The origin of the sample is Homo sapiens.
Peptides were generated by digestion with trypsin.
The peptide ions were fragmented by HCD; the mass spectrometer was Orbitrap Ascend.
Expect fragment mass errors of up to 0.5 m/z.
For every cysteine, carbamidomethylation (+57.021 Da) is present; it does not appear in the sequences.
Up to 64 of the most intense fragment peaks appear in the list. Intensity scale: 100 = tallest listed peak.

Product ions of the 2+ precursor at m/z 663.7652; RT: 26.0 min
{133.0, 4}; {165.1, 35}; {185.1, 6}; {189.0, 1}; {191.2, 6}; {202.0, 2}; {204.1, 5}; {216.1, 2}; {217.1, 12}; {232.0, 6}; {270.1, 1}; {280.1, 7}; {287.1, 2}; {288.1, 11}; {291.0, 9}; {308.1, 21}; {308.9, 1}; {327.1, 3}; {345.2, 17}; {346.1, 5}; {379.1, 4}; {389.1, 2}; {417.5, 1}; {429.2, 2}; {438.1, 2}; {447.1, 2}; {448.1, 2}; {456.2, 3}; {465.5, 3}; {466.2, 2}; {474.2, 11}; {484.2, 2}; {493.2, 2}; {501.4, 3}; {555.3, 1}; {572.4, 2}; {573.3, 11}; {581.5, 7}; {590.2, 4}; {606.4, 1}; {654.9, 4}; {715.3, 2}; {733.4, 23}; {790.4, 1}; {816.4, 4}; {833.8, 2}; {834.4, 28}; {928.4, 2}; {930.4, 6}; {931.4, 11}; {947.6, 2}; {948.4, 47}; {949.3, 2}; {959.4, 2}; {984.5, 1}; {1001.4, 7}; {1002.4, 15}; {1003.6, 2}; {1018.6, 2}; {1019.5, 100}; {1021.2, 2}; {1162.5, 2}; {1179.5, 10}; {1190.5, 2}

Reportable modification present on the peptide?
Reportable modification: yes; a heavy SILAC label on R10.

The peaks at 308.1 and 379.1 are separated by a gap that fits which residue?
Spacing 71.0 -> alanine (A), residue mass 71.0.

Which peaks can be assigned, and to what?
* 185.1 = y1
* 345.2 = y2
* 474.2 = y3
* 573.3 = y4
* 733.4 = y5
* 834.4 = y6
* 948.4 = y7
* 1019.5 = y8
* 1179.5 = y9
* 590.2 = y9^2+
* 308.1 = b2
* 379.1 = b3
* 456.2 = y3-H2O
* 816.4 = y6-H2O
* 930.4 = y7-H2O
* 931.4 = y7-NH3
* 1001.4 = y8-H2O
* 1002.4 = y8-NH3
* 501.4 = y8-H2O^2+
* 1162.5 = y9-NH3
* 291.0 = b2-NH3
* 280.1 = a2
* 654.9 = parent-H2O^2+
* 949.3 = y7 isotope
* 1003.6 = y8-NH3 isotope

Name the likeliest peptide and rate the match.
FCANTCVECR[Label:13C(6)15N(4)]
Match probability: 0.99
Could also be: none found